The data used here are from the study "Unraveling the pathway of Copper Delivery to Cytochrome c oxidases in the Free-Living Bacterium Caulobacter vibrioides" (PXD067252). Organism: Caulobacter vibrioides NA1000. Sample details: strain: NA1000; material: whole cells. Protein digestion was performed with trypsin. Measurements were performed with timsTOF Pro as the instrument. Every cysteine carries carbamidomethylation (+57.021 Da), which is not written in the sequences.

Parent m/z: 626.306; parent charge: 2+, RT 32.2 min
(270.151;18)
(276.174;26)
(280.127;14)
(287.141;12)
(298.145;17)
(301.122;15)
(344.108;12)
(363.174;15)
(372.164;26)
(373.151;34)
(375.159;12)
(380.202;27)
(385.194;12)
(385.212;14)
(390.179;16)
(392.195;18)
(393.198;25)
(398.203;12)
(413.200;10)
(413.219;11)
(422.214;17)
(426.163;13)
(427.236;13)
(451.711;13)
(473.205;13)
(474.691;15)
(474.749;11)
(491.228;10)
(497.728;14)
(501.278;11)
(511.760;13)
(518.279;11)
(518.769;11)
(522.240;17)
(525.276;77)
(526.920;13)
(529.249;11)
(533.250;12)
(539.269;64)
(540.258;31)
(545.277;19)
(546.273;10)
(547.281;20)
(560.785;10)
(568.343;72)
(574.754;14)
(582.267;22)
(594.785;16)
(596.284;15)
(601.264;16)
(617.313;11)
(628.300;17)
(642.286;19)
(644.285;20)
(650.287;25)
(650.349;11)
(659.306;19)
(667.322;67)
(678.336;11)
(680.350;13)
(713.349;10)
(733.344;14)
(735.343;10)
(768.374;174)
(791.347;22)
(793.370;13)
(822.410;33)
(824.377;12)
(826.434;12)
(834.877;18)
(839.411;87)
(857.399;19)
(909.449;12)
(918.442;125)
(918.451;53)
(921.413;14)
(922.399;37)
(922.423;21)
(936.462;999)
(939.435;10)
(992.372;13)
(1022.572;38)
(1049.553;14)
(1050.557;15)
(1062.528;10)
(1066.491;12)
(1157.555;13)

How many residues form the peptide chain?
It contains 11 residues.

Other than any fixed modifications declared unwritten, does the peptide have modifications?
No, there is none to report.

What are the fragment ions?
b3-H2O+ at 298.15, a4+ at 385.21, int(QFN) at 390.18, y3+ at 392.20, int(PATQ) at 398.20, b4+ at 413.20, int(TQFN) at 491.23, y4-NH3+ at 522.24, y9++ at 525.28, y4+ at 539.27, int(PATQF) at 545.28, y5-NH3+ at 650.29, y5+ at 667.32, b7+ at 713.35, y6+ at 768.37, y7+ at 839.41, y8-H2O+ at 918.45, y8+ at 936.46, y9+ at 1049.55, y9+ M+1 at 1050.56

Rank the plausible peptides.
- SDLPATQFNMK 0.99

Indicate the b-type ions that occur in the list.
b4 and b7.

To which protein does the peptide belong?
DNA polymerase III subunit alpha (dnaE1, B8GWS6), residues 539 to 549.